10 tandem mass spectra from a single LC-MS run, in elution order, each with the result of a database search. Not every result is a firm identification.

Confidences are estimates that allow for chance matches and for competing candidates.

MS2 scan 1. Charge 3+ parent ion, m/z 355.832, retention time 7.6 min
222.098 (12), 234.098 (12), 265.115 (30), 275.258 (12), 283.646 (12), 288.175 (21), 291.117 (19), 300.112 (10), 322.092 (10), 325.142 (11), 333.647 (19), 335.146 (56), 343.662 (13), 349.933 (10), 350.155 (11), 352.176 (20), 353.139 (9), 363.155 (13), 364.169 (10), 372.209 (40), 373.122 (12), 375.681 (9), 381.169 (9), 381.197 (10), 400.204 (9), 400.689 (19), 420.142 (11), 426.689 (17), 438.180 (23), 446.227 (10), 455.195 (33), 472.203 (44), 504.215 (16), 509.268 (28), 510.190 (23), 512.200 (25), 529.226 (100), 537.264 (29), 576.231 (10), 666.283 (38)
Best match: RGWHH[Carbamidomethyl]C[Carbamidomethyl]R, probability 75%
Annotation:
m/z 265.12: y3++
m/z 333.65: y4++
m/z 335.15: y2
m/z 350.16: precursor-NH3+++
m/z 372.21: a3
m/z 400.20: b3
m/z 426.69: y5++
m/z 455.20: y6++
m/z 509.27: a4
m/z 512.20: y3-NH3
m/z 529.23: y3
m/z 537.26: b4
m/z 666.28: y4

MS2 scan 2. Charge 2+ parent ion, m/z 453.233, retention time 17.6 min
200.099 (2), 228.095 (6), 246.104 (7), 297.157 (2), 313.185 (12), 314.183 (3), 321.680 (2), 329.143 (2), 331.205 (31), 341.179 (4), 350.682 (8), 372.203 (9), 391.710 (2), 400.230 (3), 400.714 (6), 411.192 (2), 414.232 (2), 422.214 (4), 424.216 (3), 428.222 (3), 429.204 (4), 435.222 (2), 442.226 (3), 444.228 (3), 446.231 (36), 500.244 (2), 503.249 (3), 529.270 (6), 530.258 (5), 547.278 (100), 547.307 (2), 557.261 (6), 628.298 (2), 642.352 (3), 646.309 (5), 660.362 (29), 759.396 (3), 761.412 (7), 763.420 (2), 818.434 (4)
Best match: [Carbamidomethyl]-STLTGVDR, probability 70%
Annotation:
m/z 228.10: b2-H2O
m/z 246.10: b2
m/z 321.68: y6-H2O++
m/z 341.18: b3-H2O
m/z 372.20: y7-H2O++
m/z 428.22: y4-H2O
m/z 429.20: y4-NH3
m/z 442.23: b4-H2O
m/z 444.23: precursor-H2O++
m/z 446.23: y4
m/z 529.27: y5-H2O
m/z 547.28: y5
m/z 642.35: y6-H2O
m/z 660.36: y6
m/z 761.41: y7

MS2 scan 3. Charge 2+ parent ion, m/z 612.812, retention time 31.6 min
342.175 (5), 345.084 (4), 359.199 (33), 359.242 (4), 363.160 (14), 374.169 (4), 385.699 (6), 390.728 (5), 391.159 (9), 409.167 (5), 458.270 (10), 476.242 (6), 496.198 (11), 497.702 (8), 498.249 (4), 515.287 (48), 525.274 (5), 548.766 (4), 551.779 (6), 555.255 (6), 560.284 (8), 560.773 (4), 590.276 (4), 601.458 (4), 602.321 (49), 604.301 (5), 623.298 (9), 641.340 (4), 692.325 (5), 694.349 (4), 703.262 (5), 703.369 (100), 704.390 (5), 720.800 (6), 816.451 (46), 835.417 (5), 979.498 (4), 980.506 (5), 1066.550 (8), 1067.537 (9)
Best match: SSFSITREAQV, probability 50%
Annotation:
m/z 391.16: b4-H2O
m/z 409.17: b4
m/z 458.27: SITR internal
m/z 560.28: y10-H2O++
m/z 602.32: y5
m/z 604.30: precursor-NH3++
m/z 623.30: b6
m/z 703.37: y6
m/z 816.45: y7

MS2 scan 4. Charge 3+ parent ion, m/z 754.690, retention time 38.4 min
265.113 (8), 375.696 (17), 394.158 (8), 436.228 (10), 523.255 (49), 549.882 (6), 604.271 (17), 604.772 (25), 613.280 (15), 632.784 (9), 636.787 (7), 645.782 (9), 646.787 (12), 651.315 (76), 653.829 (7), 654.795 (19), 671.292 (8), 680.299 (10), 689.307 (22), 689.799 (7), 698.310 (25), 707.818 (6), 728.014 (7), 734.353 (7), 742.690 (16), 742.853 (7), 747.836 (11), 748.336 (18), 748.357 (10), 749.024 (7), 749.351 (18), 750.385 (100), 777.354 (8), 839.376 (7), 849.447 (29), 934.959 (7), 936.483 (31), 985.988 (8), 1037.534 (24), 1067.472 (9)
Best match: EYTC[Carbamidomethyl]K[Carbamidomethyl]VTQGTTSVVQSFNR, probability 55%; or [Carbamidomethyl]-EYTC[Carbamidomethyl]KVTQGTTSVVQSFNR, probability 10%
Same sequence; the site is what is uncertain.
Annotation for the first candidate:
m/z 265.11: a2
m/z 375.70: y6++
m/z 394.16: b3
m/z 436.23: y3
m/z 523.26: y4
m/z 604.27: b10-H2O++
m/z 604.77: b10-H2O++ iso1
m/z 613.28: b10++
m/z 651.32: y5
m/z 654.80: b11-H2O++
m/z 698.31: b12-H2O++
m/z 747.84: b13-H2O++
m/z 748.34: b13-NH3++
m/z 749.02: precursor-NH3+++
m/z 750.39: y6
m/z 849.45: y7
m/z 934.96: y16++
m/z 936.48: y8
m/z 1037.53: y9
m/z 1067.47: b8

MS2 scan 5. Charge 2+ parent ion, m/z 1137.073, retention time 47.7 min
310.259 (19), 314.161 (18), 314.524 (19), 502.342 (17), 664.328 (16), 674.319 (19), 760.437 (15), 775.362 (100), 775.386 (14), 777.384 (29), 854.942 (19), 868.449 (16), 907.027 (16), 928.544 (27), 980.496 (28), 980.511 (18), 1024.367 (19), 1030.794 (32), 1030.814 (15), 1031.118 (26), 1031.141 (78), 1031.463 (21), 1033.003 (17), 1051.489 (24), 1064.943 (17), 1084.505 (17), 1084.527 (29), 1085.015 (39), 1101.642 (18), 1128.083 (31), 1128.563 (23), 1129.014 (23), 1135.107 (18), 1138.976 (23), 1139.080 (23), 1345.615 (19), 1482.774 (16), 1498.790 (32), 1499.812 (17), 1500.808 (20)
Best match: unassigned

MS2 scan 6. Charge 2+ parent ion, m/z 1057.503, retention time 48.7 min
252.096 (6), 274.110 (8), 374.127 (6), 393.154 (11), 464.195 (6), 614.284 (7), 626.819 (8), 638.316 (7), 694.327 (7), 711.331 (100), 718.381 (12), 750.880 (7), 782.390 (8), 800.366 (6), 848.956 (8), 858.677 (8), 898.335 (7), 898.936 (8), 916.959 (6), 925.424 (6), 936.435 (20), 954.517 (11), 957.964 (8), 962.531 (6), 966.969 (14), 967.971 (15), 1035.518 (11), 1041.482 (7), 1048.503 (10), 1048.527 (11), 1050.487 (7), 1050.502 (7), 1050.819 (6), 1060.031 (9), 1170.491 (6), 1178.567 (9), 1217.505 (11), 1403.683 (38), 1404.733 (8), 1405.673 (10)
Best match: LGHPEALSAGTGSPQPPSFTY, probability 90%
Modified residues: none
Bond coverage: 6 of 20
Protein match: Zyxin (ZYX, Q15942)
Organism: Homo sapiens
Annotation:
m/z 614.28: y5
m/z 638.32: b14++
m/z 711.33: y6
m/z 718.38: b7
m/z 750.88: b16++
m/z 936.44: y8
m/z 957.96: b20-H2O++
m/z 966.97: b20++
m/z 1048.50: precursor-H2O++
m/z 1178.57: b13
m/z 1403.68: b15

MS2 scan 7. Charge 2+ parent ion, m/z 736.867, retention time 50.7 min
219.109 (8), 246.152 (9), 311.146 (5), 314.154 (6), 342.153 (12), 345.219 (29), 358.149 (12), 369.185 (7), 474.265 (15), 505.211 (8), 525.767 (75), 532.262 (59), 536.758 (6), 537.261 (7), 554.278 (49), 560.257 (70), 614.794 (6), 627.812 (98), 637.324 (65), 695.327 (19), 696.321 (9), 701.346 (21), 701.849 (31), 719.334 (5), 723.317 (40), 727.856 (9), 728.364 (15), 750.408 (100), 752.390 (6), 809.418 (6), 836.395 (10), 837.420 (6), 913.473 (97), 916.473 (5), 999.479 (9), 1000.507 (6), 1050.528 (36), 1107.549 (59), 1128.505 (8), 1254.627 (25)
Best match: EKGYCAALYEGLR, probability 30%
Annotation:
m/z 345.22: y3
m/z 474.27: y4
m/z 637.32: y5
m/z 723.32: b7
m/z 727.86: precursor-H2O++
m/z 728.36: precursor-NH3++
m/z 750.41: y6
m/z 836.40: b8
m/z 999.48: b9
m/z 1128.51: b10

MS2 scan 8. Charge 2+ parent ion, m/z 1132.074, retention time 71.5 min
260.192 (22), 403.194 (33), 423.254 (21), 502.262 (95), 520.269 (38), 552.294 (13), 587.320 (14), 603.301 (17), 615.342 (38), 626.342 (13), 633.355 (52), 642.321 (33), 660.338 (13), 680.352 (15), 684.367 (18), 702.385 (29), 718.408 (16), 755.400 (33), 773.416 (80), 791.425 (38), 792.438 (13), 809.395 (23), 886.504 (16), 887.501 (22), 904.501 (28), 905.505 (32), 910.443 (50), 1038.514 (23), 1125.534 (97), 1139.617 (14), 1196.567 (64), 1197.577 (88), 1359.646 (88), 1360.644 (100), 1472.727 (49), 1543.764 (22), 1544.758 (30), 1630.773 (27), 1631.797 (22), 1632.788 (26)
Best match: SVFSVLSAIYASQTEQEYLK, probability 99%
Modified residues: none
Bond coverage: 14 of 19
Protein match: Protein SAAL1 (SAAL1, Q96ER3)
Organism: Homo sapiens
Annotation:
m/z 260.19: y2
m/z 403.19: b4-H2O
m/z 423.25: y3
m/z 502.26: b5-H2O
m/z 520.27: b5
m/z 552.29: y4
m/z 615.34: b6-H2O
m/z 633.36: b6
m/z 680.35: y5
m/z 702.39: b7-H2O
m/z 773.42: b8-H2O
m/z 791.43: b8
m/z 809.40: y6
m/z 886.50: b9-H2O
m/z 904.50: b9
m/z 910.44: y7
m/z 1038.51: y8
m/z 1125.53: y9
m/z 1196.57: y10
m/z 1197.58: y10 iso1
m/z 1359.65: y11
m/z 1360.64: y11 iso1
m/z 1472.73: y12
m/z 1543.76: y13
m/z 1544.76: y13 iso1
m/z 1630.77: y14

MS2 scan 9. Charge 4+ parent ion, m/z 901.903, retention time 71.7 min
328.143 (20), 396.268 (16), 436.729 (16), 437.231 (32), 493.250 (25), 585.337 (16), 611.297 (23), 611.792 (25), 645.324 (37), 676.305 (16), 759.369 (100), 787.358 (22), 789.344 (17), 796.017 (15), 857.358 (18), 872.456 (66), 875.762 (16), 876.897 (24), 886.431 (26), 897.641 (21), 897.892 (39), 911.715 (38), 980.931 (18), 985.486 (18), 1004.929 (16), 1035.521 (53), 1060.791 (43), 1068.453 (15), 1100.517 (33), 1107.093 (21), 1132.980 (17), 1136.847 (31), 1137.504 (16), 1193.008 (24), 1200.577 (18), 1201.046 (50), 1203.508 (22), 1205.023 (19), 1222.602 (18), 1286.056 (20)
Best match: TPEVTC[Carbamidomethyl]VVVDVSQDDPEVQFTWYINNEQVR + a calcium ion in place of two protons (+37.947 Da) (site open), probability 40%
Annotation:
m/z 328.14: b3
m/z 436.73: y7++
m/z 611.30: y9++
m/z 645.32: y5
m/z 759.37: y6
m/z 787.36: b7
m/z 872.46: y7
m/z 886.43: b8
m/z 897.64: precursor-NH3++++
m/z 897.89: precursor-NH3++++ iso1
m/z 980.93: y15++
m/z 985.49: b9
m/z 1035.52: y8
m/z 1100.52: b10
m/z 1203.51: y19++

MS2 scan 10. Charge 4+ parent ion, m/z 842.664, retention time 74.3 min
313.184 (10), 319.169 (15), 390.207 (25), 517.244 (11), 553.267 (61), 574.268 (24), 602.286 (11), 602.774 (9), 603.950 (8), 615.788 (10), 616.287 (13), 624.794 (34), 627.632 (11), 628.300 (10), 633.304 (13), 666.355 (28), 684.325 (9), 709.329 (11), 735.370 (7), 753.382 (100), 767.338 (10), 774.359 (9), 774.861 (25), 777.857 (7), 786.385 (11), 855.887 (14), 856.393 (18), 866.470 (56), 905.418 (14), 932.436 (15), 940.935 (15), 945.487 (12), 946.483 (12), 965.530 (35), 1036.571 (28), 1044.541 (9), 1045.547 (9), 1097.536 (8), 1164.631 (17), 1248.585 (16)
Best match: KMTQIM[Oxidation]FEAFNTPAMYVAIQAVLSLYASGR, probability 40%; or KM[Oxidation]TQIMFEAFNTPAMYVAIQAVLSLYASGR, probability 25%; or KMTQIMFEAFNTPAM[Oxidation]YVAIQAVLSLYASGR, probability 25%
Same sequence; the site is what is uncertain.
Protein match: Beta-actin-like protein 2 (ACTBL2, Q562R1)
Organism: Homo sapiens
Annotation for the first candidate:
m/z 313.18: AIQ internal
m/z 319.17: y3
m/z 390.21: y4
m/z 553.27: y5
m/z 633.30: PAMYVA internal
m/z 666.36: y6
m/z 735.37: y7-H2O
m/z 753.38: y7
m/z 866.47: y8
m/z 946.48: y18-H2O++
m/z 965.53: y9
m/z 1036.57: y10
m/z 1164.63: y11

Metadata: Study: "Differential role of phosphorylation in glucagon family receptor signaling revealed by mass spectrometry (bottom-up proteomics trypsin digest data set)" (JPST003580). The sample derives from Homo sapiens. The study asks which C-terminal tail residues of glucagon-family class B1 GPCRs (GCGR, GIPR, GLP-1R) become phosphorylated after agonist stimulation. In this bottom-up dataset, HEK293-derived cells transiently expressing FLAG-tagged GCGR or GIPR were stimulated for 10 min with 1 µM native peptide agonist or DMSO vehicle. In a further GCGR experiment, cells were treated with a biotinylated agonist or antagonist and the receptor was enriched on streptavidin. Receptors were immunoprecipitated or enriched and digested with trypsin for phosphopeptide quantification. For digestion, trypsin was used.